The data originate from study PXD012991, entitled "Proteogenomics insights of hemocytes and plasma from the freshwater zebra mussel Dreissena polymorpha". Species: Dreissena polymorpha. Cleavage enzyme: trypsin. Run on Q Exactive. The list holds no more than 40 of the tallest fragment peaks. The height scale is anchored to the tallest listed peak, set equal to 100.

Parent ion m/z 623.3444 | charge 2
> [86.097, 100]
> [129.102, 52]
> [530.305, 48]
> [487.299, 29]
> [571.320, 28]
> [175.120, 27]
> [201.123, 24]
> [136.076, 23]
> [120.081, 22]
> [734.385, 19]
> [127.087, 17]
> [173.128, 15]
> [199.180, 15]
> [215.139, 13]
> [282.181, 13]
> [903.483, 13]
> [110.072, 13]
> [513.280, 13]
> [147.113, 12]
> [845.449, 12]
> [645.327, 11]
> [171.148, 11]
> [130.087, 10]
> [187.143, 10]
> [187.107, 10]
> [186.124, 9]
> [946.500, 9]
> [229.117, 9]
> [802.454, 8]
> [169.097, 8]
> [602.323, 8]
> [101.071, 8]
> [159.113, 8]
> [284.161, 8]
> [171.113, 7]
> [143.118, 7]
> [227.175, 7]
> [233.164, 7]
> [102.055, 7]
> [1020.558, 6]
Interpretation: VSLTSLDPSK(carb)R
How sure: fairly high
Molecular formula: C52H92N16O19; Monoisotopic mass: 1244.6725 Da; Precursor error: +1.4 ppm; Organism: Dreissena polymorpha; Residues whose order the peaks leave open: V1-S2, S5-L6, P8-K10
Ion assignments:
> [86.097, 100] = Imm-L/I
> [129.102, 52] = unknown
> [530.305, 48] = y4
> [487.299, 29] = unknown
> [571.320, 28] = unknown
> [175.120, 27] = y1
> [201.123, 24] = unknown
> [136.076, 23] = unknown
> [120.081, 22] = unknown
> [734.385, 19] = unknown
> [127.087, 17] = unknown
> [173.128, 15] = unknown
> [199.180, 15] = unknown
> [215.139, 13] = unknown
> [282.181, 13] = b3-H2O
> [903.483, 13] = unknown
> [110.072, 13] = unknown
> [513.280, 13] = y4-NH3
> [147.113, 12] = unknown
> [845.449, 12] = y7
> [645.327, 11] = y5
> [171.148, 11] = unknown
> [130.087, 10] = unknown
> [187.143, 10] = unknown
> [187.107, 10] = b2
> [186.124, 9] = unknown
> [946.500, 9] = y8
> [229.117, 9] = unknown
> [802.454, 8] = unknown
> [169.097, 8] = b2-H2O
> [602.323, 8] = unknown
> [101.071, 8] = unknown
> [159.113, 8] = a2
> [284.161, 8] = unknown
> [171.113, 7] = unknown
> [143.118, 7] = unknown
> [227.175, 7] = unknown
> [233.164, 7] = unknown
> [102.055, 7] = unknown
> [1020.558, 6] = unknown